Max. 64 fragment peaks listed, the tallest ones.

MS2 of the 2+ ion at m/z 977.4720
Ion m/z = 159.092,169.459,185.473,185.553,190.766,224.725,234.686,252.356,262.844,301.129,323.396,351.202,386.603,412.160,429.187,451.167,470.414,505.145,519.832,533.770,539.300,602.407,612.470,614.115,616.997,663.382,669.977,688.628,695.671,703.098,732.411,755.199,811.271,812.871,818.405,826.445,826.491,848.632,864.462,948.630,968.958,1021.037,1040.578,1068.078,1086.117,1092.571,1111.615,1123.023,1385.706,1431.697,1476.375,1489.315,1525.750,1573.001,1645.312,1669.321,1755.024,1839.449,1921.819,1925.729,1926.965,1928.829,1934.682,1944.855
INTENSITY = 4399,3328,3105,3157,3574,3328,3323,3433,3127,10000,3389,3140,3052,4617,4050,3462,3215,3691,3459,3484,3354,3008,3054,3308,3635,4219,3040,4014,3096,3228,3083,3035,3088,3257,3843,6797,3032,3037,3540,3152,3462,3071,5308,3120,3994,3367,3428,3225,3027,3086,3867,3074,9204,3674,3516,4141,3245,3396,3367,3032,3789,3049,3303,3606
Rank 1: WNQPSDDATLYQQFLK
Estimated confidence: 90%
Competing matches: none found
Calculated mass: 1952.9268 Da | Intensity explained: 25% | Cleavages seen: 6 of 15 | Protein: Metal-dependent protein hydrolase (CHLRE_02g118900v5, A0A2K3E3H5) | Residues: 162-177 | Organism: Chlamydomonas reinhardtii | Order taken from the database: W1-N2, P4-D7, T9-L10, Q12-K16
Fragment assignments:
663.382: y5
826.445: y6
1040.578: y8
1111.615: y9
1525.750: y13
301.129: b2
429.187: b3
818.405: y14-H2O++
412.160: b3-NH3
968.958: precursor-NH3++
159.092: W immonium

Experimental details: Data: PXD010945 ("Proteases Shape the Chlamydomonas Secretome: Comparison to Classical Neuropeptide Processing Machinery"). Source species: Chlamydomonas reinhardtii. Conditions of this sample: material: soluble secretome of mating gametes; extract: SDS-PAGE gel slice, tryptic digest. The peptides come from proteins digested with trypsin. Instrument for these spectra: Orbitrap Fusion.